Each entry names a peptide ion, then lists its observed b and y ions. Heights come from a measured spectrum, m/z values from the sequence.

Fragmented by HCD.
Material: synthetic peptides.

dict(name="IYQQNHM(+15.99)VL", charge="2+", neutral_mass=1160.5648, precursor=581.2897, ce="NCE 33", mass=[132.102,231.170,277.155,378.206,392.690,405.213,443.216,466.208,515.265,629.308,757.366,784.374,885.425,931.409,1030.477,1048.488], height=[23.89,13.48,100.00,11.85,26.51,26.98,8.20,34.18,64.94,40.31,56.84,15.33,55.96,15.20,8.67,97.90], annotation=["y1","y2","b2","y3","b6^2+","b3","y7^2+","b7^2+","y4","y5","y6","b6","y7","b7","b8","y8"])

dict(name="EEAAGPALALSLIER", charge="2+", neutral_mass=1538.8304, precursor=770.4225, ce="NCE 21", mass=[175.119,259.092,304.162,330.130,401.167,417.246,458.188,530.330,541.832,555.241,570.343,605.861,617.362,626.278,641.380,705.901,730.446,739.362,801.483,810.399,914.567,923.483,985.604,1010.515,1082.657,1123.599,1139.678,1210.715,1236.683,1281.753,1365.726], height=[7.90,16.32,19.03,32.57,34.69,15.34,37.57,13.66,35.86,2.20,38.65,24.80,45.75,11.24,56.15,2.81,46.22,29.22,98.05,18.12,32.52,12.40,5.77,4.58,100.00,3.51,99.27,31.54,4.32,11.63,2.92], annotation=["y1","b2","y2","b3","b4","y3","b5","y4","y10^2+","b6","y11^2+","y12^2+","y5","b7","y13^2+","y14^2+","y6","b8","y7","b9","y8","b10","y9","b11","y10","b12","y11","y12","b13","y13","b14"])

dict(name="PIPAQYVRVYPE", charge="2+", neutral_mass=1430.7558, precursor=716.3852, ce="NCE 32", mass=[148.060,211.144,245.113,379.234,408.177,512.801,527.272,594.332,611.317,663.346,667.859,762.414,769.424,925.478,1024.594,1053.536,1124.573,1187.657,1221.626,1334.710], height=[1.66,27.05,71.78,1.28,7.32,0.87,0.94,1.06,36.01,12.09,3.66,15.54,1.11,38.23,1.25,36.94,26.81,5.72,100.00,1.38], annotation=["y1","b2","y2","b4","y3","b9^2+","y8^2+","b10^2+","y10^2+","y5","y11^2+","y6","b7","y7","b9","y8","y9","b10","y10","y11"])

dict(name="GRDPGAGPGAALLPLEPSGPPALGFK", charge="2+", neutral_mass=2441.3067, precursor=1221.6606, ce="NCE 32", mass=[147.113,214.130,294.181,329.157,351.203,464.287,483.231,535.324,554.268,567.307,611.290,615.833,632.377,672.375,708.342,729.429,736.896,765.364,768.445,785.423,786.451,836.401,857.450,873.483,905.976,907.438,954.502,970.536,990.021,1020.522,1046.563,1057.586,1075.074,1099.578,1133.606,1148.608,1212.662,1230.659,1309.715,1343.743,1422.799,1472.786,1535.883,1569.838,1606.920,1656.870,1713.892,1810.945,1832.032,1889.053,1979.035], height=[6.81,5.93,8.41,59.28,27.17,20.72,2.65,2.19,13.15,2.94,10.06,1.96,11.39,0.95,1.07,51.86,4.03,3.35,1.24,0.82,27.54,7.46,2.84,5.37,3.07,8.82,1.02,89.16,3.38,21.34,2.50,1.85,1.66,8.36,100.00,2.28,12.51,1.76,55.96,13.85,7.62,66.65,2.04,1.64,2.36,6.60,17.03,1.03,1.19,1.93,2.57], annotation=["y1","b2","y2","b3","y3","y4","b5","y5","b6","b13^2+","b7","b14^2+","y6","b15^2+","b8","y7","b16^2+","b9","y15^2+","b17^2+","y8","b10","b19^2+","y9","b20^2+","b11","b21^2+","y10","b22^2+","b12","b23^2+","y23^2+","b24^2+","y11","b13","b25^2+","y12","b14","y13","b15","y14","b16","y15","b17","y16","b18","b19","b20","y19","y20","b22"])

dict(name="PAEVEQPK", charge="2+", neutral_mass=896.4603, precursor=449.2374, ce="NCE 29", mass=[147.113,169.097,244.166,298.140,501.267,526.251,600.335,729.378,800.415], height=[21.72,49.49,68.36,24.46,11.30,9.91,24.90,73.49,100.00], annotation=["y1","b2","y2","b3","y4","b5","y5","y6","y7"])

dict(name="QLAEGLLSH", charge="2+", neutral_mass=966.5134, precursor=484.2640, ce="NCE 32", mass=[156.077,235.142,242.150,243.109,313.187,356.193,469.277,526.298,655.341,726.378,812.451,839.462], height=[100.00,0.67,7.90,54.10,3.83,20.18,5.51,37.89,16.08,31.03,0.97,2.92], annotation=["y1","y4^2+","b2","y2","b3","y3","y4","y5","y6","y7","b8","y8"])

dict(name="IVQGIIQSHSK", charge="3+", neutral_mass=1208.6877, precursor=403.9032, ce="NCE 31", mass=[147.113,213.160,234.145,293.651,341.218,350.193,371.204,398.240,406.735,435.246,458.236,499.275,511.324,548.809,586.294,699.378,812.462,869.484], height=[37.60,46.56,45.09,3.70,9.21,34.94,33.86,20.47,6.05,19.43,80.71,19.92,5.55,8.95,100.00,94.82,13.85,62.60], annotation=["y1","b2","y2","y5^2+","b3","y6^2+","y3","b4","y7^2+","y8^2+","y4","y9^2+","b5","y10^2+","y5","y6","y7","y8"])

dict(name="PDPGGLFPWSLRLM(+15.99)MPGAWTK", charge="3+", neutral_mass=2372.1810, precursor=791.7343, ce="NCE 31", mass=[104.051,147.113,213.087,248.160,434.240,537.267,659.351,660.352,684.335,703.868,796.907,845.434,918.968,975.510,1004.021,1032.531,1081.058,1138.571], height=[5.27,22.75,60.41,12.75,8.65,9.21,31.17,6.27,4.71,6.79,6.04,100.00,51.51,7.16,14.70,50.18,71.27,11.00], annotation=["imm M","y1","b2","y2","y3","b6","y6","y11^2+","b7","y12^2+","y13^2+","y14^2+","y15^2+","y16^2+","y17^2+","y18^2+","y19^2+","y20^2+"])

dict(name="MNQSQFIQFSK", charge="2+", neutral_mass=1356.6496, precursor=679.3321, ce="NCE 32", mass=[147.113,234.145,246.091,374.149,381.213,461.181,509.272,556.790,589.240,613.812,622.356,736.308,769.424,849.392,897.483,977.451,984.515,1112.573,1226.616], height=[21.90,54.54,65.53,28.03,81.25,9.14,77.98,2.67,4.27,1.38,58.25,5.45,71.00,2.66,36.99,1.40,100.00,28.20,12.35], annotation=["y1","y2","b2","b3","y3","b4","y4","y9^2+","b5","y10^2+","y5","b6","y6","b7","y7","b8","y8","y9","y10"])